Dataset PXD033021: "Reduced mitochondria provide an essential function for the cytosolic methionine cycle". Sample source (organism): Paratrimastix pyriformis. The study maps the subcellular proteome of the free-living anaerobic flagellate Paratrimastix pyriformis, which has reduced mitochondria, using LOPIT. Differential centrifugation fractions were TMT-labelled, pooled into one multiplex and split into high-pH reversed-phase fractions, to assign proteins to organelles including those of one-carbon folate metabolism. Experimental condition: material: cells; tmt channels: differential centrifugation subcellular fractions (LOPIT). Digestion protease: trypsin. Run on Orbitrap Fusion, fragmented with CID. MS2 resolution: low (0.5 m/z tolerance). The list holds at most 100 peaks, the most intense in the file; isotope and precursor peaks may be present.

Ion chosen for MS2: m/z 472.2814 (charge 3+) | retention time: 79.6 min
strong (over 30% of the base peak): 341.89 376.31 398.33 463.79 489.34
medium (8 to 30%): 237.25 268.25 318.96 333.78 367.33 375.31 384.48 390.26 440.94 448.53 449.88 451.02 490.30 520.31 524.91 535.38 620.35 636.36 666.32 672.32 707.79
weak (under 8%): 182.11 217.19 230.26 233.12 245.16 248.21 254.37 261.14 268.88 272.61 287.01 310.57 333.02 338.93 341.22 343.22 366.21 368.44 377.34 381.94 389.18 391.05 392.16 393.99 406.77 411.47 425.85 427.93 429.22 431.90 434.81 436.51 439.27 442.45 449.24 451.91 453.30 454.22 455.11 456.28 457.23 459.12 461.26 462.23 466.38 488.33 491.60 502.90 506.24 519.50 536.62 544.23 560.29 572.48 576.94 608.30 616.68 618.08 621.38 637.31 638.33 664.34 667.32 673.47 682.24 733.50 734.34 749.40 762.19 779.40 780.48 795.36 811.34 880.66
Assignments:
b(3)^2: 268.25
y(3)^2: 318.96
b(4)^2: 333.78
b(1): 367.33
b(1) 13C: 368.44
y(4)^2: 375.31
y(1): 376.31
y(1) 13C: 377.34
b(5)^2: 390.26
y(5)^2: 440.94
b(6)^2: 463.79
y(2): 489.34
y(2) 13C: 490.30
b(7)^2: 520.31
y(7)^2: 524.91
b(3): 535.38
y(3): 636.36
y(3) 13C: 637.31
b(4): 666.32
b(4) 13C: 667.32
y(4): 749.40
b(5): 779.40
b(5) 13C: 780.48
ID: [+229.1629]-HPAMIM[+15.9949]LK[+229.1629]
Match confidence: 70%
Other candidates: [+229.1629]-HPAM[+15.9949]IMLK[+229.1629] - 25%
Too few site-determining ions to place the modification firmly.
Protein match: Ribosome production factor 1 (PAPYR_6219, A0ABQ8UI52); Position in protein: 675-682; Protein's organism: Paratrimastix pyriformis; Neutral mass: 1413.822 Da